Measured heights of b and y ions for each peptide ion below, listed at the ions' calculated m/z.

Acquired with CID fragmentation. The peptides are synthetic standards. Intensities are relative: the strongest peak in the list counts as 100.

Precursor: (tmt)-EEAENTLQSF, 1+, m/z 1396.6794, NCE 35
1. 488.2554|11 = b2
2. 559.2925|9 = b3
3. 688.3351|25 = b4
4. 802.3781|26 = b5
5. 903.4257|43 = b6
6. 1016.5098|53 = b7
7. 1144.5684|100 = b8
8. 1231.6003|44 = b9

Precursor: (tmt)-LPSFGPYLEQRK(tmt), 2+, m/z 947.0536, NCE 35
1. 343.2543|27 = b1
2. 376.2757|9 = y1
3. 440.3070|1 = b2
4. 527.3391|3 = b3
5. 532.3768|2 = y2
6. 581.8427|2 = y7++
7. 610.3535|2 = y8++
8. 660.4354|28 = y3
9. 674.4075|8 = b4
10. 683.8876|4 = y9++
11. 727.4037|2 = y10++
12. 731.4290|7 = b5
13. 759.4193|7 = b11++
14. 775.9301|100 = y11++
15. 789.4780|4 = y4
16. 902.5621|6 = y5
17. 991.5450|2 = b7
18. 1104.6292|3 = b8
19. 1162.6782|7 = y7
20. 1219.6996|16 = y8
21. 1233.6716|16 = b9
22. 1361.7302|1 = b10
23. 1366.7681|3 = y9
24. 1453.8000|2 = y10
25. 1517.8314|6 = b11
26. 1550.8528|71 = y11

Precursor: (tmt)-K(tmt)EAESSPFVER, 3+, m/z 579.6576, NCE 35
1. 175.1190|13 = y1
2. 294.2177|7 = b1++
3. 304.1616|1 = y2
4. 324.1792|3 = y5++
5. 358.7390|41 = b2++
6. 367.6952|2 = y6++
7. 394.2575|13 = b3++
8. 403.2299|4 = y3
9. 458.7788|40 = b4++
10. 502.2949|19 = b5++
11. 511.2511|3 = y9++
12. 545.8109|45 = b6++
13. 550.2984|3 = y4
14. 587.4281|2 = b1
15. 594.3373|5 = b7++
16. 647.3511|18 = y5
17. 667.8715|78 = b8++
18. 716.4707|6 = b2
19. 717.4056|51 = b9++
20. 734.3832|8 = y6
21. 781.9269|100 = b10++
22. 787.5078|1 = b3
23. 821.4152|24 = y7
24. 916.5504|2 = b4
25. 950.4578|8 = y8
26. 1003.5825|2 = b5
27. 1021.4949|17 = y9
28. 1090.6145|7 = b6
29. 1150.5375|6 = y10
30. 1334.7356|1 = b8

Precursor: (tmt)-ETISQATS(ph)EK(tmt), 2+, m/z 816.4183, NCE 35
1. 359.2128|34 = b1
2. 376.2757|54 = y1
3. 460.2605|32 = b2
4. 505.3183|100 = y2
5. 530.2497|1 = y7++
6. 573.3445|78 = b3
7. 660.3766|34 = b4
8. 672.3167|15 = y3
9. 773.3644|22 = y4
10. 788.4351|65 = b5
11. 844.4015|27 = y5
12. 859.4723|73 = b6
13. 960.5200|34 = b7
14. 1059.4921|40 = y7
15. 1127.5183|2 = b8
16. 1172.5762|10 = y8
17. 1256.5609|12 = b9
18. 1273.6238|20 = y9

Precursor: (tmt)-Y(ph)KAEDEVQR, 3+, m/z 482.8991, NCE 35
1. 175.1190|15 = y1
2. 301.1511|2 = b2++
3. 303.1775|33 = y2
4. 323.6614|12 = y5++
5. 336.6696|6 = b3++
6. 388.1827|23 = y6++
7. 401.1909|84 = b4++
8. 402.2459|47 = y3
9. 423.7012|39 = y7++
10. 458.7044|45 = b5++
11. 473.1999|4 = b1
12. 523.2256|34 = b6++
13. 531.2885|31 = y4
14. 572.7599|44 = b7++
15. 601.2949|82 = b2
16. 636.7892|21 = b8++
17. 646.3155|100 = y5
18. 672.3320|45 = b3
19. 775.3581|10 = y6
20. 801.3745|15 = b4
21. 846.3952|2 = y7
22. 916.4015|2 = b5

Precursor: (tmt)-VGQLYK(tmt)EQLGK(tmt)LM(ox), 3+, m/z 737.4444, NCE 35
1. 574.3656|33 = b6++
2. 638.8869|67 = b7++
3. 693.4167|100 = y4
4. 702.9162|100 = b8++
5. 710.9335|67 = y8++
6. 759.4583|67 = b9++
7. 941.5472|67 = y12++

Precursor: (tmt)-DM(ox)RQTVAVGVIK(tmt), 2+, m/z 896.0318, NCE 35
1. 345.1971|4 = b1
2. 376.2757|17 = y1
3. 489.3598|8 = y2
4. 588.4282|2 = y3
5. 645.4497|15 = y4
6. 650.4191|4 = y10++
7. 651.8555|4 = b10++
8. 708.3975|4 = b11++
9. 723.9368|100 = y11++
10. 744.5181|6 = y5
11. 815.5552|8 = y6
12. 877.4399|8 = b5
13. 914.6236|4 = y7
14. 976.5084|2 = b6
15. 1015.6713|2 = y8
16. 1143.7299|4 = y9
17. 1146.6139|6 = b8
18. 1302.7037|4 = b10
19. 1415.7878|6 = b11
20. 1446.8663|2 = y11

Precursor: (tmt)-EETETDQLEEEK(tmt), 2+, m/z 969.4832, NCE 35
1. 359.2128|9 = b1
2. 376.2757|21 = y1
3. 488.2554|21 = b2
4. 505.3183|20 = y2
5. 589.3031|10 = b3
6. 634.3609|27 = y3
7. 718.3456|25 = b4
8. 763.4035|21 = y4
9. 819.3934|11 = b5
10. 876.4876|14 = y5
11. 934.4203|100 = b6
12. 1004.5461|50 = y6
13. 1062.4789|17 = b7
14. 1119.5731|14 = y7
15. 1175.5630|16 = b8
16. 1220.6207|25 = y8
17. 1304.6055|23 = b9
18. 1349.6633|9 = y9
19. 1433.6481|18 = b10
20. 1450.7111|17 = y10
21. 1562.6907|20 = b11
22. 1579.7537|10 = y11

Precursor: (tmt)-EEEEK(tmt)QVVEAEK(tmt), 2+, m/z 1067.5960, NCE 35
1. 359.2128|14 = b1
2. 376.2757|62 = y1
3. 488.2554|26 = b2
4. 505.3183|32 = y2
5. 576.3555|100 = y3
6. 616.3322|26 = b6++
7. 617.2980|36 = b3
8. 665.8664|26 = b7++
9. 694.9293|41 = y8++
10. 705.3980|68 = y4
11. 715.4006|26 = b8++
12. 746.3406|45 = b4
13. 759.4506|46 = y9++
14. 779.9219|55 = b9++
15. 804.4664|84 = y5
16. 815.4404|34 = b10++
17. 823.9719|49 = y10++
18. 879.9617|61 = b11++
19. 888.4932|59 = y11++
20. 903.5349|54 = y6
21. 1031.5934|41 = y7
22. 1103.5985|49 = b5
23. 1231.6571|95 = b6
24. 1330.7255|88 = b7
25. 1388.8513|45 = y8
26. 1429.7938|82 = b8
27. 1517.8939|23 = y9
28. 1558.8364|95 = b9
29. 1629.8735|38 = b10
30. 1646.9365|16 = y10
31. 1758.9161|62 = b11
32. 1775.9791|18 = y11